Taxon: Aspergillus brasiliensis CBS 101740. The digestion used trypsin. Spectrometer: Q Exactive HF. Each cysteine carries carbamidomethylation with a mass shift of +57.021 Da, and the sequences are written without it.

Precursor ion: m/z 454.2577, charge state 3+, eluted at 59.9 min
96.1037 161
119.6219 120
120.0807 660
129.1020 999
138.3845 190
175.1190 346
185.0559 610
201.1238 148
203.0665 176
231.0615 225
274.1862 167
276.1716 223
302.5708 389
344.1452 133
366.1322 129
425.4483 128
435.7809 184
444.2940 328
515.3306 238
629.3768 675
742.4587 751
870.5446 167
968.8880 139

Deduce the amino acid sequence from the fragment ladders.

In neutral form, the 3+ precursor at m/z 454.2577 has a mass of 1359.751 Da.

Here is the y series, read from the C-terminus and starting from water plus a proton (19.018):
y1 175.1190: +156.1012 = R
y2 274.1862: +99.0672 = V
y4 444.2940: +170.1078 = a gap consistent with A + V, or G + L/I
y5 515.3306: +71.0366 = A
y6 629.3768: +114.0462 = N
y7 742.4587: +113.0819 = L/I
y8 870.5446: +128.0859 = K
Difference between MH+ and the last y ion: 490.21 = a gap, not read here

The b series is read from the N-terminus and starts from a proton (1.007):
b2 231.0615: +230.0542 = perhaps D + D
b3 344.1452: +113.0837 = L/I

Joining the ladders at b 344.1452 and y 870.5446: 147.08 = F

What the steps support is {230.0542}LFKLNA{170.1078}VR; they leave the rest open. Read L as L or I.

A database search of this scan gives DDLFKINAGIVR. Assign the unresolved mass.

Gap 230.0542 -> DD (230.054)
Gap 170.1078 -> GI (170.106)
Calculated mass 1359.751 Da; observed 1359.751 Da.

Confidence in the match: 0.99
Assignments: 175.1190 y1+; 274.1862 y2+; 444.2940 y4+; 515.3306 y5+; 629.3768 y6+; 742.4587 y7+; 870.5446 y8+; 435.7809 y8++; 231.0615 b2+; 344.1452 b3+; 203.0665 a2+; 276.1716 internal FK; 120.0807 imm. F